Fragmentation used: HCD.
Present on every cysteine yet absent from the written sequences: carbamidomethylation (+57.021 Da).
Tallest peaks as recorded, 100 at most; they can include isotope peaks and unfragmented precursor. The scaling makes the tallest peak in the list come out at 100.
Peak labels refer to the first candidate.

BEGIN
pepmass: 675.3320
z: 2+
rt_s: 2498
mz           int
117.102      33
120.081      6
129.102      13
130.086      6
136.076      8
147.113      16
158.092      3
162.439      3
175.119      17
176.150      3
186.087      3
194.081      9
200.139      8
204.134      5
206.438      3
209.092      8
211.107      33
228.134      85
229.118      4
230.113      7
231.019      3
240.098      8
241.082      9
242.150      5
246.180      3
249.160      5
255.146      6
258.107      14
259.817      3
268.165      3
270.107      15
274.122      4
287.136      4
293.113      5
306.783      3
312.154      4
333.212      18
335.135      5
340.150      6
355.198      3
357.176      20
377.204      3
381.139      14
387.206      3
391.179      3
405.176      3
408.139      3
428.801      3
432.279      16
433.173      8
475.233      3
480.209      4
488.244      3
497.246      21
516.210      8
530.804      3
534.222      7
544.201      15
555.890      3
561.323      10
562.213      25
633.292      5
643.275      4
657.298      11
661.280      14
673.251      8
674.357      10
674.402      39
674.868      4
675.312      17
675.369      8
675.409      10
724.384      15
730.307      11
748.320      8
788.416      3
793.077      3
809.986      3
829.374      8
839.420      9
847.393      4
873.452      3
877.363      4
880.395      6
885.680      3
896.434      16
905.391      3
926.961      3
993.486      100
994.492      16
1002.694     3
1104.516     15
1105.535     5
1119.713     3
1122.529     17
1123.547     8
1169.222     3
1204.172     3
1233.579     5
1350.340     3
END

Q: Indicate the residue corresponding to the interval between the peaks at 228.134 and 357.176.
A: Subtraction gives 129.042, which matches the residue mass of glutamate (E) (129.043).

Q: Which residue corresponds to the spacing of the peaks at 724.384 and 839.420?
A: gap=115.036; residue=aspartate (D); residue mass=115.027

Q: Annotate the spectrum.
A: 129.102 y1-H2O | 130.086 y1-NH3 | 136.076 immonium Y | 147.113 y1 | 200.139 a2 | 211.107 b2-NH3 | 228.134 b2 | 229.118 int EV | 230.113 int QE-CO | 240.098 int QE-H2O | 246.180 y2 | 258.107 int QE | 270.107 int PGD | 293.113 int YE | 333.212 y3 | 340.150 b3-NH3 | 357.176 b3 | 408.139 int DYE | 432.279 y4 | 433.173 int PGDY | 488.244 y9-H2O^2 | 497.246 y9^2 | 561.323 y5 | 562.213 int PGDYE | 661.280 int PGDYEV | 724.384 y6 | 839.420 y7 | 896.434 y8 | 993.486 y9 | 994.492 y9+i | 1104.516 y10-H2O | 1122.529 y10

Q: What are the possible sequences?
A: VQEPGDYEVSVK
Chance of being right: 0.99

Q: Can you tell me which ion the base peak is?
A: m/z 993.486, ion y9, the last 9 residues (PGDYEVSVK), charge 1+.

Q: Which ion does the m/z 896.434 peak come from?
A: For m/z 896.434, the assignment is y8: the last 8 residues (GDYEVSVK), charge 1+.